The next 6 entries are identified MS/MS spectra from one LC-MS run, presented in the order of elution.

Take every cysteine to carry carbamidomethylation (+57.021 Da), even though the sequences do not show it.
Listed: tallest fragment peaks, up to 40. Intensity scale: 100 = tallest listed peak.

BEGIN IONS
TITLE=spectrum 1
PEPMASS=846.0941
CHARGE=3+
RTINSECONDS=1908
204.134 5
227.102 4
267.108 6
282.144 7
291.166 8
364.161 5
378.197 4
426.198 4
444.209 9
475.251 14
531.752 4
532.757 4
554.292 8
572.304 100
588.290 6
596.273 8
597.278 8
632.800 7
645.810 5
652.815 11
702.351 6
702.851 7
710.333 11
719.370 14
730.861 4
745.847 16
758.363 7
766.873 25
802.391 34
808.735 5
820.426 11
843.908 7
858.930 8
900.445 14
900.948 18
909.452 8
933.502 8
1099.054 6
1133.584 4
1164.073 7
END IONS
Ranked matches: {"LPEHEINRADEVEALTFPPSSGK": "99%"}
Share of listed intensity explained: 80%
Source protein: Striatin (STRN, O43815)
Position in protein: 385-407
Organism: Homo sapiens
Measured neutral mass: 2535.260 Da
Annotated peaks:
- y2, 204.13
- int. PE, 227.10
- int. EH, 267.11
- int. PPS, 282.14
- y3, 291.17
- int. PEH, 364.16
- y4, 378.20
- int. PPSSG, 426.20
- y5, 475.25
- y6-H2O, 554.29
- y6, 572.30
- b10 2+, 588.29
- b11 2+, 652.82
- b12 2+, 702.35
- b12 2+ isotope, 702.85
- b6, 719.37
- b13-NH3 2+, 758.36
- b13 2+, 766.87
- b14 2+, 802.39
- y8, 820.43
- y16-NH3 2+, 843.91
- b15 2+, 858.93
- b16-H2O 2+, 900.45
- b16-NH3 2+, 900.95
- b16 2+, 909.45
- y9, 933.50
- y20 2+, 1099.05
- y11, 1133.58

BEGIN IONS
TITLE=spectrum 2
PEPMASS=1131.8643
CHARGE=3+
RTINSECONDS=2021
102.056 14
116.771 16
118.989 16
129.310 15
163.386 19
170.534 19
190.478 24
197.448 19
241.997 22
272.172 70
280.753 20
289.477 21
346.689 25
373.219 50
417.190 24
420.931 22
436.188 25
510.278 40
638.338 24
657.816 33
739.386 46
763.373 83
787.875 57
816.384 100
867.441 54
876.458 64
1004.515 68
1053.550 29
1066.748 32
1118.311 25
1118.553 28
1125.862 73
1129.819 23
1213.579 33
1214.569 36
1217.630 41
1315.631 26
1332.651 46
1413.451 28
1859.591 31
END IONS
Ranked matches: {"RDYSLQIQNVDVTDDGPYTCSVQTQHTPR": "99%"}
Share of listed intensity explained: 69%
Source protein: Neuronal growth regulator 1 (NEGR1, Q7Z3B1)
Position in protein: 99-127
Organism: Homo sapiens
Measured neutral mass: 3392.571 Da
Annotated peaks:
- y2, 272.17
- y3, 373.22
- b3-H2O, 417.19
- y4, 510.28
- y5, 638.34
- y11 2+, 657.82
- y6, 739.39
- b6, 763.37
- y13 2+, 787.88
- y14 2+, 816.38
- y7, 867.44
- b7, 876.46
- b8, 1004.52
- y9, 1053.55
- b9, 1118.55
- precursor-H2O 3+, 1125.86
- y10, 1213.58
- b10, 1217.63
- b11-NH3, 1315.63
- b11, 1332.65

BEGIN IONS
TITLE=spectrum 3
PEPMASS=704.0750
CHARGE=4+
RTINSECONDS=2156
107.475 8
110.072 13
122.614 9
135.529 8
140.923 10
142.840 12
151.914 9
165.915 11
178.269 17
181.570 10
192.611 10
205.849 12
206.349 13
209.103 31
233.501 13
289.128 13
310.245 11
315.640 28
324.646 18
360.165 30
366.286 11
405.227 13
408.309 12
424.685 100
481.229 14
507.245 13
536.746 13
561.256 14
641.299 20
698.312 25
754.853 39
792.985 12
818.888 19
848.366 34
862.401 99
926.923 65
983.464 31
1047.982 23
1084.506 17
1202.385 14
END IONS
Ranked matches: {"AHQSHSAEIESQIDRICEMGEVMR": "90%"}
Share of listed intensity explained: 70%
Source protein: Suppressor of IKBKE 1 (SIKE1, Q9BRV8)
Position in protein: 130-153
Organism: Homo sapiens
Measured neutral mass: 2812.271 Da
Annotated peaks:
- immonium H, 110.07
- b2, 209.10
- b6-H2O 2+, 315.64
- b6 2+, 324.65
- b7 2+, 360.17
- y3, 405.23
- b8 2+, 424.69
- b9 2+, 481.23
- b10-H2O 2+, 536.75
- b5, 561.26
- y11 2+, 698.31
- y12 2+, 754.85
- y13 2+, 818.89
- b8, 848.37
- y14 2+, 862.40
- y15 2+, 926.92
- y16 2+, 983.46
- y17 2+, 1047.98

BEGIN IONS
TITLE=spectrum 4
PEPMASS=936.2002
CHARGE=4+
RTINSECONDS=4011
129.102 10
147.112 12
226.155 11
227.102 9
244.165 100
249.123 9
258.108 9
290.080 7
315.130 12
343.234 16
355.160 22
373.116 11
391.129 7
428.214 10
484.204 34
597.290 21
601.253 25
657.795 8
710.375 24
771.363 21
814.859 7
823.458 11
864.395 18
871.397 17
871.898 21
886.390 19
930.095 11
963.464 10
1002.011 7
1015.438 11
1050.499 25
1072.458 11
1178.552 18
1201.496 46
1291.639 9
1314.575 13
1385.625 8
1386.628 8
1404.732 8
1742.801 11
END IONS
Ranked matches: {"EERGEAVDEGEIAENLPEQEILIQSVCETMVPK": "99%"}
Share of listed intensity explained: 93%
Source protein: Cytoplasmic dynein 1 heavy chain 1 (DYNC1H1, Q14204)
Position in protein: 2116-2148
Organism: Homo sapiens
Measured neutral mass: 3740.772 Da
Annotated peaks:
- y1-H2O, 129.10
- y1, 147.11
- y2-H2O, 226.16
- int. PE, 227.10
- y2, 244.17
- int. EQ, 258.11
- int. CE, 290.08
- int. AEN, 315.13
- y3, 343.23
- int. PEQ, 355.16
- int. CET-H2O, 373.12
- int. CET, 391.13
- int. IAEN, 428.21
- int. PEQE, 484.20
- int. PEQEI, 597.29
- b5, 601.25
- b12 2+, 657.80
- int. PEQEIL, 710.38
- b7, 771.36
- b15 2+, 814.86
- y7, 864.40
- b16 2+, 871.40
- b16 2+ isotope, 871.90
- b8, 886.39
- y8, 963.46
- b9, 1015.44
- y9, 1050.50
- b10, 1072.46
- y10, 1178.55
- b11, 1201.50
- y11, 1291.64
- b12, 1314.58
- b13, 1385.63
- b13 isotope, 1386.63
- y12, 1404.73

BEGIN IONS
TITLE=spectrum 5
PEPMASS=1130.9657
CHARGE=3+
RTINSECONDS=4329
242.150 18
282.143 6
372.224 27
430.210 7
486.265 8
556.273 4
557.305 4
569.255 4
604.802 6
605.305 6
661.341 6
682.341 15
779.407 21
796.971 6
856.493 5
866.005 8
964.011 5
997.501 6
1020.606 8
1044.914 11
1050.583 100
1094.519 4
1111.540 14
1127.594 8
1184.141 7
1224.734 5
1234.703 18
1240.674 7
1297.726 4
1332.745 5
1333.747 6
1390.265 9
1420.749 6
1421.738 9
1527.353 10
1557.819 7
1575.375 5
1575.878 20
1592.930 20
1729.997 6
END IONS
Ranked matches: {"LQPPSGTELPAFNPIVHPSAITQVLLLANPQK": "90%"}
Share of listed intensity explained: 53%
Source protein: ADP-ribosylation factor-binding protein GGA1 (GGA1, Q9UJY5)
Position in protein: 572-603
Organism: Homo sapiens
Measured neutral mass: 3389.875 Da
Annotated peaks:
- b2, 242.15
- int. PPS, 282.14
- y3, 372.22
- int. PAFN, 430.21
- y4, 486.27
- y5, 557.31
- int. PPSGTE, 569.26
- y15 2+, 796.97
- y16-H2O 2+, 856.49
- y30 3+, 1050.58
- y11, 1224.73
- y23 2+, 1234.70
- y30 2+, 1575.38
- y15, 1592.93
- y16, 1730.00

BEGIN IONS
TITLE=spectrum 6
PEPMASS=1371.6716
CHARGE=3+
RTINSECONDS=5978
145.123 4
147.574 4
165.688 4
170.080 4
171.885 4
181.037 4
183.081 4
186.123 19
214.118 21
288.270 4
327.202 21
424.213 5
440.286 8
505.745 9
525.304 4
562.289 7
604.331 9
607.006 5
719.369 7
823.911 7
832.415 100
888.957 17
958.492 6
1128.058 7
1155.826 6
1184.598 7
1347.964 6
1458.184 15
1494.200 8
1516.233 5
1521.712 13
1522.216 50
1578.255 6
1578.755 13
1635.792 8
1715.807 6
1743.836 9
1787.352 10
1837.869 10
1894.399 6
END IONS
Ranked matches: {"NVILTSGCIIGACCNLNTFEVIPENTVIYGADCLRR": "90%"}
Share of listed intensity explained: 54%
Source protein: Dynactin subunit 6 (DCTN6, O00399)
Position in protein: 116-151
Organism: Homo sapiens
Measured neutral mass: 4111.993 Da
Annotated peaks:
- a2, 186.12
- b2, 214.12
- b3, 327.20
- y7 2+, 424.21
- b4, 440.29
- y8 2+, 505.75
- y9 2+, 562.29
- y4, 604.33
- y14 2+, 832.42
- y15 2+, 888.96
- y26 2+, 1521.71
- y27 2+, 1578.26
- y27 2+ isotope, 1578.76

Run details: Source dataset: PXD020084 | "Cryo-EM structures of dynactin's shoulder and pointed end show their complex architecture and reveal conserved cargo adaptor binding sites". The sample was obtained from Homo sapiens. Sample details: run type: fraction series; material: purified dynactin complex from brain; treatment: BS3 crosslinking; dose: 1.5 mM BS3; time: 2 hours crosslinking at 4 °C; extract: peptide size exclusion crosslink enrichment; fraction: SEC fraction 9. Digestion protease: trypsin. For these measurements the instrument was Orbitrap Fusion Lumos.